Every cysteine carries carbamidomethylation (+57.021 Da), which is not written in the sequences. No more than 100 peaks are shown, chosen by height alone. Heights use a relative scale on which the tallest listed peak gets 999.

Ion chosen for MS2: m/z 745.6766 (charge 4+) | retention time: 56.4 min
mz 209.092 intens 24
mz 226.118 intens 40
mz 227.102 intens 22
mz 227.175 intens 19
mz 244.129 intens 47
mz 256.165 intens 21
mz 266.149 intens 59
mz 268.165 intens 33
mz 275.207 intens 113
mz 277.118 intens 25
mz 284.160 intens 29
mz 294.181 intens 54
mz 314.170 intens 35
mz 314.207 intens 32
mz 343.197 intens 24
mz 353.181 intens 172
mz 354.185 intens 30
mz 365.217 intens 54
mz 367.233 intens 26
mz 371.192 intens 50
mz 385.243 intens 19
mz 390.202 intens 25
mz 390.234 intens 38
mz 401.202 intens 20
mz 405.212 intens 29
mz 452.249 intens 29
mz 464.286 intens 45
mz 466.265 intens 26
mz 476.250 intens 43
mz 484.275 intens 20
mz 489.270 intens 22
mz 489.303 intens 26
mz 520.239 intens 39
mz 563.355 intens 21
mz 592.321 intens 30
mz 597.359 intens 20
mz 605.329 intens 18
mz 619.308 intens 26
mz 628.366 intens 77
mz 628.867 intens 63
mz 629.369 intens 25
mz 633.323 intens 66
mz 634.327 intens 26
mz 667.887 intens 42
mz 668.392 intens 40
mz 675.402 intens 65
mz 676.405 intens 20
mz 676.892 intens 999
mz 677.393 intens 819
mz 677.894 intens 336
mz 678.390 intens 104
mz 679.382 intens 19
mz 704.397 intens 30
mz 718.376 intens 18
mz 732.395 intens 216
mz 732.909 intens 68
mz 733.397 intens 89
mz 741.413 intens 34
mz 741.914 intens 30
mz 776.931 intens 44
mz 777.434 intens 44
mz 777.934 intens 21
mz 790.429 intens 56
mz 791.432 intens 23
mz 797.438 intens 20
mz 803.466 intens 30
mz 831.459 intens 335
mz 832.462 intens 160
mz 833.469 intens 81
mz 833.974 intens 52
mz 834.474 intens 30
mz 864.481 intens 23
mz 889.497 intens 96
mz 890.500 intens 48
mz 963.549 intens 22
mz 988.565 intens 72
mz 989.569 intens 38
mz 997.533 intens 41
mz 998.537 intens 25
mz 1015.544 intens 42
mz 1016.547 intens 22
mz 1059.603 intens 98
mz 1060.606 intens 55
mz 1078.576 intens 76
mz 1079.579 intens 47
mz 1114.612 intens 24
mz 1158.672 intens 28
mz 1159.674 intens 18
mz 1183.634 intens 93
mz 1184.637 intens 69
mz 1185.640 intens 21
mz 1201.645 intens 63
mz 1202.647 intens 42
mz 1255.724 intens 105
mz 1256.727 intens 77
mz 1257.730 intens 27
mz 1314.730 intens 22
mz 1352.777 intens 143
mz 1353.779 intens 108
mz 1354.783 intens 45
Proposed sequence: DKFEIVVPSVSILAEPPVAVVDSVVDKK, 90%
Molecular formula: C137H227N31O42; Monoisotopic mass: 2978.6580 Da; Cleavages seen: 22 of 27; From protein: Sulfate ABC transporter, periplasmic sulfate-binding protein (Cthe_2531, A3DIF4); Residues: 251-278; Species: Acetivibrio thermocellus; Observed mass: 2978.677 Da; Residues the ladder does not order: D1-K2, F3-E4, P8-S9, S23-V24
Labelled peaks: 676.892 [y13++], 677.393 [y13++ isotope], 677.894 [y13++ 2nd isotope], 831.459 [b7+], 732.395 [b6+], 832.462 [b7+ isotope], 1352.777 [y13+], 275.207 [y2+], 1353.779 [y13+ isotope], 1255.724 [y12+], 678.390 [y13++ 3rd isotope], 1059.603 [y10+], 889.497 [y8+], 1183.634 [b11-H2O+], 733.397 [b6+ isotope], 833.469 [b7+ 2nd isotope], 1256.727 [y12+ isotope], 628.366 [y12++], 988.565 [y9+], 1184.637 [b11-H2O+ isotope], 633.323 [b5+], 675.402 [y6+], 1201.645 [b11+], 628.867 [y12++ isotope], 266.149 [int VPS-H2O], 790.429 [y7+], 1060.606 [y10+ isotope], 294.181 [int PPV], 365.217 [int PPVA], 371.192 [int PSVS], 890.500 [y8+ isotope], 244.129 [b2+], 1354.783 [y13+ 2nd isotope], 464.286 [int PPVAV], 776.931 [y15++], 777.434 [y15++ isotope], 1015.544 [b9+], 667.887 [y13-H2O++], 1202.647 [b11+ isotope], 997.533 [b9-H2O+], 226.118 [b2-H2O+], 668.392 [y13-H2O++ isotope], 520.239 [b4+], 989.569 [y9+ isotope], 390.234 [y3+], 314.170 [int LAE], 741.413 [y14++], 268.165 [int PVA], 314.207 [int SIL], 741.914 [y14++ isotope], 704.397 [a6+], 592.321 [b11-H2O++], 834.474 [b7+ 3rd isotope], 803.466 [a7+], 284.160 [int VPS], 405.212 [int KFE], 1158.672 [y11+], 1257.730 [y12+ 2nd isotope], 367.233 [int PVAV], 489.303 [y4+], 634.327 [b5+ isotope], 629.369 [y12++ 2nd isotope], 998.537 [b9-H2O+ isotope], 277.118 [int FE], 390.202 [int FEI], 1114.612 [b10+], 343.197 [int VDK], 791.432 [y7+ isotope], 1016.547 [b9+ isotope], 227.102 [b2-NH3+], 489.270 [int FEIV], 1314.730 [b12+], 1185.640 [b11-H2O+ 2nd isotope], 563.355 [int PPVAVV], 777.934 [y15++ 2nd isotope], 484.275 [int PSVSI], 401.202 [int VVDS], 597.359 [int PSVSIL], 676.405 [y6+ isotope], 385.243 [int SILA], 227.175 [int IL], 1159.674 [y11+ isotope], 605.329 [a5+]

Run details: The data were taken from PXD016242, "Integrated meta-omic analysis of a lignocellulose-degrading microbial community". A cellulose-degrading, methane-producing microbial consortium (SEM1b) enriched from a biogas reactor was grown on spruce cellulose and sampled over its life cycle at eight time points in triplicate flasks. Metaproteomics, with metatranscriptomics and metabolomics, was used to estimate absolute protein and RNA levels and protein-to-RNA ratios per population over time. Conditions of this sample: organism: SEM1b microbial consortium (Ruminiclostridium thermocellum, Coprothermobacter proteolyticus, Methanothermobacter thermautotrophicus and others); material: cells from culture; medium: spruce cellulose medium; time: 13 h. The protease here was trypsin. Spectra were recorded on Q Exactive using HCD fragmentation.